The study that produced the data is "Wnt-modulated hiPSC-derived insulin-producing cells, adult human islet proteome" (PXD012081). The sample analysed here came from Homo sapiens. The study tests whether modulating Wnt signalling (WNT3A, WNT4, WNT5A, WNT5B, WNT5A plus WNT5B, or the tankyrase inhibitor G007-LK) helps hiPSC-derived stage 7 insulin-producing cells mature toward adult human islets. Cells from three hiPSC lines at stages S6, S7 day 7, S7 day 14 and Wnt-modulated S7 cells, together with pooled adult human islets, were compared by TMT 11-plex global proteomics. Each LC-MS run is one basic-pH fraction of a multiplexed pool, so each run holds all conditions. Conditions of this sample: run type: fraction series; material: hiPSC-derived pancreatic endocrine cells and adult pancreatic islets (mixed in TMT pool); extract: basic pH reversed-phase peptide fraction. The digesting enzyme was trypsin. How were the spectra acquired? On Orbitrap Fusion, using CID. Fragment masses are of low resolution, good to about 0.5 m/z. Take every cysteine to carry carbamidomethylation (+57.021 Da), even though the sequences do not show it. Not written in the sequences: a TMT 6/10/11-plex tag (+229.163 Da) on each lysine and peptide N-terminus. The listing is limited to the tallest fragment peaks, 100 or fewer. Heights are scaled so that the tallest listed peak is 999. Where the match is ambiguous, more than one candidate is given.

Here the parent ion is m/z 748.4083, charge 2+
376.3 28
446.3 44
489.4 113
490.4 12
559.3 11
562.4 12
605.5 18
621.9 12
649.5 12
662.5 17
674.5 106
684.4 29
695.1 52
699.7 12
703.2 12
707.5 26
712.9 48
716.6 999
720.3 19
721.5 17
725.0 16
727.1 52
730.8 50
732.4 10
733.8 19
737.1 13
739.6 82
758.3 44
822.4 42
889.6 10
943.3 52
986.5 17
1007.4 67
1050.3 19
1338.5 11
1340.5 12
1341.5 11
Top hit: TDLDAM[Oxidation]DIK, 99%
Modifications: oxidation on M6; Formula: C58[13C]8H112N12[15N]2O22S; Theoretical neutral mass: 1494.8005 Da; Share of listed intensity explained: 23%; Residues whose order the peaks leave open: T1-D2, L3-D4, A5-D7
Peaks accounted for:
* 376.3 = y1
* 446.3 = b2
* 489.4 = y2
* 490.4 = y2 isotope
* 674.5 = b4
* 739.6 = p-H2O²⁺
* 822.4 = y5
* 1007.4 = b7